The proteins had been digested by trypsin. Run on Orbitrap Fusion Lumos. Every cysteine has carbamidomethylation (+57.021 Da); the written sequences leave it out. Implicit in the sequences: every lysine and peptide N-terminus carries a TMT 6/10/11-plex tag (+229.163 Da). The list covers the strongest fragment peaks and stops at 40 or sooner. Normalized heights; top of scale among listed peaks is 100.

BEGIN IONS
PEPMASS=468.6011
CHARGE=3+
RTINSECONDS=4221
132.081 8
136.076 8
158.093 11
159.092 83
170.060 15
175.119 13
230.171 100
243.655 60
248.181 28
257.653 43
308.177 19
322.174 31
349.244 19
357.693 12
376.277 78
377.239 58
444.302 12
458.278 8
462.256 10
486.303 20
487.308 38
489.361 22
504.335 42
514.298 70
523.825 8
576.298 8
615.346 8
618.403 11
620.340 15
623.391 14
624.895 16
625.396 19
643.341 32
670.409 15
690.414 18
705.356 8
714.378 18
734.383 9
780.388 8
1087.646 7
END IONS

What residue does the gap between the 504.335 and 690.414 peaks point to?
The step is 186.079; tryptophan (W) has residue mass 186.079 and matches it.

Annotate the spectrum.
ion	m/z
y1	376.277
y2	504.335
y3	690.414
b1	377.239
b2	514.298
b2^2	257.653
b3	643.341
b3^2	322.174
b4	714.378
b4^2	357.693
y2-NH3	487.308
a1	349.244
a2	486.303
a3	615.346
immonium W	159.092
intact tag	230.171

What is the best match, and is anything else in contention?
#1 FHEAWQK | 99%

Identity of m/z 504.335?
For m/z 504.335, the assignment is y2: the last 2 residues (QK), charge 1+.

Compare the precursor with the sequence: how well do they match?
Taking 468.5994 as the calculated m/z, the error equals +3.7 ppm.